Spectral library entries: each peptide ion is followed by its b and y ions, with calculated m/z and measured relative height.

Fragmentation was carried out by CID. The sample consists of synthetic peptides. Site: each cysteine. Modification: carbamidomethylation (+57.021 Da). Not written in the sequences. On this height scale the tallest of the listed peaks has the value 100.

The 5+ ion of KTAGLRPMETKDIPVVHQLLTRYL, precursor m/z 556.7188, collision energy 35
* 226.137  1 (y3 2+)
* 230.150  2 (b2)
* 236.150  1 (b5 2+)
* 242.154  2 (b7 3+)
* 295.165  2 (y2)
* 301.187  1 (b3)
* 314.200  3 (b6 2+)
* 328.848  1 (b9 3+)
* 333.203  1 (y5 2+)
* 348.538  1 (y8 3+)
* 358.208  1 (b4)
* 362.531  1 (b10 3+)
* 362.727  1 (b7 2+)
* 405.229  2 (b11 3+)
* 428.247  4 (b8 2+)
* 443.571  6 (b12 3+)
* 451.266  4 (y3)
* 453.774  4 (y7 2+)
* 471.293  4 (b5)
* 481.266  26 (b13 3+)
* 484.629  15 (y12 3+)
* 492.768  17 (b9 2+)
* 513.617  10 (b14 3+)
* 522.303  17 (y8 2+)
* 543.292  10 (b10 2+)
* 546.640  7 (b15 3+)
* 552.314  3 (y4)
* 565.670  1 (y14 3+)
* 571.838  5 (y9 2+)
* 579.662  2 (b16 3+)
* 599.352  51 (y15 3+)
* 607.340  12 (b11 2+)
* 625.349  25 (b17 3+)
* 627.394  2 (b6)
* 642.367  2 (y16 3+)
* 665.398  39 (y5)
* 669.898  100 (y11 2+)
* 705.730  7 (b19 3+)
* 718.398  7 (y18 3+)
* 721.395  13 (b13 2+)
* 724.446  2 (b7)
* 726.440  17 (y12 2+)
* 743.424  2 (b20 3+)
* 769.922  20 (b14 2+)
* 770.431  10 (y19 3+)
* 778.482  18 (y6)
* 783.954  21 (y13 2+)
* 819.456  2 (b15 2+)
* 827.133  2 (y21 3+)
* 829.141  1 (b22 3+)
* 848.001  1 (y14 2+)
* 855.487  2 (b8)
* 883.495  2 (b23 3+)
* 884.495  2 (y23 3+)
* 898.525  1 (y15 2+)
* 906.541  5 (y7)
* 937.519  3 (b17 2+)
* 963.046  1 (y16 2+)
* 984.530  2 (b9)
* 1001.549  1 (b18 2+)
* 1028.567  1 (y17 2+)
* 1043.600  2 (y8)
* 1085.577  1 (b10)
* 1114.633  1 (b20 2+)
* 1142.668  1 (y9)
* 1211.686  1 (y20 2+)
* 1213.672  1 (b11)
* 1275.715  1 (y22 2+)
* 1324.739  1 (b23 2+)
* 1338.789  1 (y11)

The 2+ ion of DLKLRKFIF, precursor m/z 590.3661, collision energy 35
* 166.086  1 (y1)
* 229.118  1 (b2)
* 279.170  4 (y2)
* 313.703  1 (b5 2+)
* 357.213  1 (b3)
* 377.750  1 (b6 2+)
* 412.263  1 (y6 2+)
* 426.239  1 (y3)
* 451.285  9 (b7 2+)
* 470.297  3 (b4)
* 476.311  29 (y7 2+)
* 507.827  100 (b8 2+)
* 532.853  84 (y8 2+)
* 554.334  5 (y4)
* 626.398  4 (b5)
* 710.435  6 (y5)
* 754.493  7 (b6)
* 823.519  14 (y6)
* 901.562  8 (b7)
* 951.614  3 (y7)
* 1014.646  2 (b8)

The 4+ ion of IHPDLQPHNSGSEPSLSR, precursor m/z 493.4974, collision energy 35
* 175.119  1 (y1)
* 188.121  1 (y3 2+)
* 232.119  1 (b4 2+)
* 251.150  26 (b2)
* 262.151  6 (y2)
* 280.164  100 (y5 2+)
* 313.500  1 (b8 3+)
* 348.203  1 (b3)
* 351.514  1 (b9 3+)
* 352.690  7 (b6 2+)
* 375.235  9 (y3)
* 380.525  1 (b10 3+)
* 388.201  1 (y7 2+)
* 401.216  2 (b7 2+)
* 428.542  4 (b12 3+)
* 460.228  2 (y9 2+)
* 462.267  22 (y4)
* 463.230  7 (b4)
* 465.892  80 (y13 3+)
* 469.746  2 (b8 2+)
* 503.908  4 (b14 3+)
* 517.249  1 (y10 2+)
* 526.767  3 (b9 2+)
* 532.918  11 (b15 3+)
* 559.320  45 (y5)
* 570.283  4 (b10 2+)
* 570.613  4 (b16 3+)
* 574.280  9 (y16 3+)
* 576.314  2 (b5)
* 598.794  28 (b11 2+)
* 599.624  5 (b17 3+)
* 619.966  2 (y17 3+)
* 634.305  7 (y12 2+)
* 642.310  22 (b12 2+)
* 688.362  1 (y6)
* 698.334  10 (y13 2+)
* 704.373  2 (b6)
* 706.831  95 (b13 2+)
* 755.358  1 (b14 2+)
* 775.394  1 (y7)
* 798.874  1 (b15 2+)
* 801.425  1 (b7)
* 812.390  1 (y15 2+)
* 832.416  1 (y8)
* 855.416  1 (b16 2+)
* 929.446  1 (y17 2+)
* 1033.491  1 (y10)

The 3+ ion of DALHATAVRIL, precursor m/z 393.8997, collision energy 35
* 132.102  1 (y1)
* 187.071  16 (b2)
* 201.147  1 (y3 2+)
* 219.111  1 (b4 2+)
* 245.186  1 (y2)
* 250.681  8 (y4 2+)
* 254.629  1 (b5 2+)
* 286.200  6 (y5 2+)
* 300.155  1 (b3)
* 305.153  7 (b6 2+)
* 336.724  1 (y6 2+)
* 340.672  7 (b7 2+)
* 372.242  2 (y7 2+)
* 401.287  10 (y3)
* 437.214  1 (b4)
* 440.772  6 (y8 2+)
* 468.257  2 (b9 2+)
* 497.314  100 (y9 2+)
* 500.355  17 (y4)
* 508.251  1 (b5)
* 524.799  5 (b10 2+)
* 532.832  5 (y10 2+)
* 571.393  12 (y5)
* 609.299  2 (b6)
* 672.440  1 (y6)
* 680.336  2 (b7)
* 743.477  2 (y7)

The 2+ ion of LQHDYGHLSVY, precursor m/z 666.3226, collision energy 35
* 242.150  9 (b2)
* 281.150  8 (y2)
* 329.153  1 (b5 2+)
* 338.177  1 (y6 2+)
* 368.182  4 (y3)
* 379.209  6 (b3)
* 426.193  14 (b7 2+)
* 477.222  1 (y8 2+)
* 481.266  4 (y4)
* 482.735  39 (b8 2+)
* 494.236  15 (b4)
* 526.251  67 (b9 2+)
* 545.751  66 (y9 2+)
* 575.786  100 (b10 2+)
* 609.781  5 (y10 2+)
* 618.325  4 (y5)
* 657.299  29 (b5)
* 675.346  4 (y6)
* 714.321  4 (b6)
* 838.409  13 (y7)
* 851.379  20 (b7)
* 953.436  12 (y8)
* 964.464  30 (b8)
* 1051.496  11 (b9)
* 1090.495  36 (y9)
* 1150.564  2 (b10)
* 1218.554  1 (y10)